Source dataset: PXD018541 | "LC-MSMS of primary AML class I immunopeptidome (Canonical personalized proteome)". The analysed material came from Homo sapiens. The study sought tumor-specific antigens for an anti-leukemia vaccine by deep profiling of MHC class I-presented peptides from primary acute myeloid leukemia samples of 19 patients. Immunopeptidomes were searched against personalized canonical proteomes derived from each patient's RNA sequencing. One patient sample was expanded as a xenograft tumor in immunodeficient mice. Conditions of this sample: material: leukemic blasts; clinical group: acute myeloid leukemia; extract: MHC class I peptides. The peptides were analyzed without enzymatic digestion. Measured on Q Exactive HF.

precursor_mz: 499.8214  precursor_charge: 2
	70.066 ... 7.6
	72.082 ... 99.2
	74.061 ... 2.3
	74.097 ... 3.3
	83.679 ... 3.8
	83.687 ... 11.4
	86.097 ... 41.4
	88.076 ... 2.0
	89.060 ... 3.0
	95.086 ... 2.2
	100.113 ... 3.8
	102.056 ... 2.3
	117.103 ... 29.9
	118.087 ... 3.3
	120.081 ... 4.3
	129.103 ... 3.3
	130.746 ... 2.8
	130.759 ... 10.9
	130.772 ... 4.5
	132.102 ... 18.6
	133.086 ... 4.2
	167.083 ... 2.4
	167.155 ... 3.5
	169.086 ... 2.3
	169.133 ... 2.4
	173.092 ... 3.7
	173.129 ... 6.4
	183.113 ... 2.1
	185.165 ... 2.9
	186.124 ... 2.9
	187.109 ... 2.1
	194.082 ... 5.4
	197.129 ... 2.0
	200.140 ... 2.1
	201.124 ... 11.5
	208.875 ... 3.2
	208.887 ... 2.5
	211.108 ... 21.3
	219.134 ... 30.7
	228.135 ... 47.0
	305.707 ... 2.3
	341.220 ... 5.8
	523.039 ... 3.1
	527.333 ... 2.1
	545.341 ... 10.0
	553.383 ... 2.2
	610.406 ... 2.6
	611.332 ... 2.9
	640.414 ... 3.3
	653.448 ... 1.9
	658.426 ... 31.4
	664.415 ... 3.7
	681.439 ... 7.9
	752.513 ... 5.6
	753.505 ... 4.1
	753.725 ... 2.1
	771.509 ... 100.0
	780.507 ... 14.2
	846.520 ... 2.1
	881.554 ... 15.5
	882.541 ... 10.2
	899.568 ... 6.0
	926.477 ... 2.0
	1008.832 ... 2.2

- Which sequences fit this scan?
  VQLLRAVSL [secure]

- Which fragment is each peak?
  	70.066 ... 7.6 [none]
	72.082 ... 99.2 [immonium V]
	74.061 ... 2.3 [none]
	74.097 ... 3.3 [none]
	83.679 ... 3.8 [none]
	83.687 ... 11.4 [none]
	86.097 ... 41.4 [immonium L/I]
	88.076 ... 2.0 [none]
	89.060 ... 3.0 [none]
	95.086 ... 2.2 [none]
	100.113 ... 3.8 [none]
	102.056 ... 2.3 [none]
	117.103 ... 29.9 [none]
	118.087 ... 3.3 [none]
	120.081 ... 4.3 [none]
	129.103 ... 3.3 [none]
	130.746 ... 2.8 [none]
	130.759 ... 10.9 [none]
	130.772 ... 4.5 [none]
	132.102 ... 18.6 [y1]
	133.086 ... 4.2 [none]
	167.083 ... 2.4 [none]
	167.155 ... 3.5 [none]
	169.086 ... 2.3 [none]
	169.133 ... 2.4 [none]
	173.092 ... 3.7 [none]
	173.129 ... 6.4 [none]
	183.113 ... 2.1 [none]
	185.165 ... 2.9 [none]
	186.124 ... 2.9 [none]
	187.109 ... 2.1 [VS internal]
	194.082 ... 5.4 [none]
	197.129 ... 2.0 [none]
	200.140 ... 2.1 [a2]
	201.124 ... 11.5 [y2-18]
	208.875 ... 3.2 [none]
	208.887 ... 2.5 [none]
	211.108 ... 21.3 [b2-17]
	219.134 ... 30.7 [y2]
	228.135 ... 47.0 [b2]
	305.707 ... 2.3 [b5^2+]
	341.220 ... 5.8 [b3]
	523.039 ... 3.1 [none]
	527.333 ... 2.1 [y5-18]
	545.341 ... 10.0 [y5]
	553.383 ... 2.2 [none]
	610.406 ... 2.6 [b5]
	611.332 ... 2.9 [none]
	640.414 ... 3.3 [y6-18]
	653.448 ... 1.9 [a6]
	658.426 ... 31.4 [y6]
	664.415 ... 3.7 [b6-17]
	681.439 ... 7.9 [b6]
	752.513 ... 5.6 [a7]
	753.505 ... 4.1 [y7-18]
	753.725 ... 2.1 [none]
	771.509 ... 100.0 [y7]
	780.507 ... 14.2 [b7]
	846.520 ... 2.1 [none]
	881.554 ... 15.5 [y8-18]
	882.541 ... 10.2 [y8-17]
	899.568 ... 6.0 [y8]
	926.477 ... 2.0 [none]
	1008.832 ... 2.2 [none]

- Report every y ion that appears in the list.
  y1, y2, y5, y6, y7 and y8.

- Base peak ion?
  m/z 771.509, ion y7, the last 7 residues (LLRAVSL), charge 1+.

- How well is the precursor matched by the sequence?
  The calculated m/z comes out at 499.8215, for an error of -0.2 ppm.